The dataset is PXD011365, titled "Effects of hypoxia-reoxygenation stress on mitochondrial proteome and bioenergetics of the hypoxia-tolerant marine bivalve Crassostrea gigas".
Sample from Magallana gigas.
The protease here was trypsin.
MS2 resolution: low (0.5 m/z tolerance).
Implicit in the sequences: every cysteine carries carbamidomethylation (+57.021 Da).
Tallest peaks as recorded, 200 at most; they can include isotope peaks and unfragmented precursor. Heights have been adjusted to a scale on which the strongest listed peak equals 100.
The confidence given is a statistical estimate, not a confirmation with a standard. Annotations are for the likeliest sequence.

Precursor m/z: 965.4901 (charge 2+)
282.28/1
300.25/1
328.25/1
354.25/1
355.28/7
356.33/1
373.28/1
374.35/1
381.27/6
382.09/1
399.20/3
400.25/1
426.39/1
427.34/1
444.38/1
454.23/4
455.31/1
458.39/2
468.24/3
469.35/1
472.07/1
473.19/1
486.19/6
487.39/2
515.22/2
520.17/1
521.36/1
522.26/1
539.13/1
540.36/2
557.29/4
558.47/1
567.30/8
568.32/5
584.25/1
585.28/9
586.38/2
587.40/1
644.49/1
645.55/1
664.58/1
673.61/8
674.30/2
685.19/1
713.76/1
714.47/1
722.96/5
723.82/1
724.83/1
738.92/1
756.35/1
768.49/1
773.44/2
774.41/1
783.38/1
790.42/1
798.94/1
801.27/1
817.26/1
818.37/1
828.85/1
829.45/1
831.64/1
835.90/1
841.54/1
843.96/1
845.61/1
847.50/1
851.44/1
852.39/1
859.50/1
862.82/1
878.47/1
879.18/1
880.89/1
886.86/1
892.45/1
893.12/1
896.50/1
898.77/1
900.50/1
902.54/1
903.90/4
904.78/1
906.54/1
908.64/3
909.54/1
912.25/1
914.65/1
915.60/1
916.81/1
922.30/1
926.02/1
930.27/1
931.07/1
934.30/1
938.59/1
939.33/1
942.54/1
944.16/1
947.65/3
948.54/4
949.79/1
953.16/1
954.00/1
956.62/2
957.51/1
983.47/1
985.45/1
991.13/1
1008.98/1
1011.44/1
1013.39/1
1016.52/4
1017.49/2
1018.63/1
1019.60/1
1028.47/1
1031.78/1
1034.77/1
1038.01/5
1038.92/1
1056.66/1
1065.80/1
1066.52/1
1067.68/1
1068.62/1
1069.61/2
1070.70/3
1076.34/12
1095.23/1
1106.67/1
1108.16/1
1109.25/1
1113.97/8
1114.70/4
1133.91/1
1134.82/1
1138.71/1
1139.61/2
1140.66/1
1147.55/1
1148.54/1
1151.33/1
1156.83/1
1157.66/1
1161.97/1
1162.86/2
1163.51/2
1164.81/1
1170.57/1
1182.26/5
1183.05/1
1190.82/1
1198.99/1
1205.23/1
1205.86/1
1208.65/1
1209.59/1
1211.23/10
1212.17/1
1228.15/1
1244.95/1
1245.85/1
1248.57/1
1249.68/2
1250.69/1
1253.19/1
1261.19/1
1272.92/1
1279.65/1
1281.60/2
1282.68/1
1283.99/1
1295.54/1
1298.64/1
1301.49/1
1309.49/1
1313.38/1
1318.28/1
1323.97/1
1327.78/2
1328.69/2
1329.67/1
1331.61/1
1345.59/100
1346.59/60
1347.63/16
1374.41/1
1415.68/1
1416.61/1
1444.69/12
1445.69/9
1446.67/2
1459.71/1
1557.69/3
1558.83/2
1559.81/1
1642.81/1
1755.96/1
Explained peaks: 355.28 (b3-H2O), 356.33 (b3-H2O iso1), 468.24 (b4-H2O), 469.35 (b4-H2O iso1), 486.19 (b4), 557.29 (a5), 567.30 (b5-H2O), 585.28 (b5), 586.38 (b5 iso1), 722.96 (y12^2), 956.62 (precursor-H2O^2), 1016.52 (y8), 1017.49 (y8 iso1), 1139.61 (b10-H2O), 1140.66 (b10-H2O iso1), 1345.59 (y11), 1346.59 (y11 iso1), 1444.69 (y12), 1445.69 (y12 iso1), 1557.69 (y13), 1558.83 (y13 iso1)
Suggested sequence: WSVIVPTMNEEENIIR
Match confidence: firm, 99%
Precursor mass error: -0.5 ppm
Bond coverage: 4 of 15
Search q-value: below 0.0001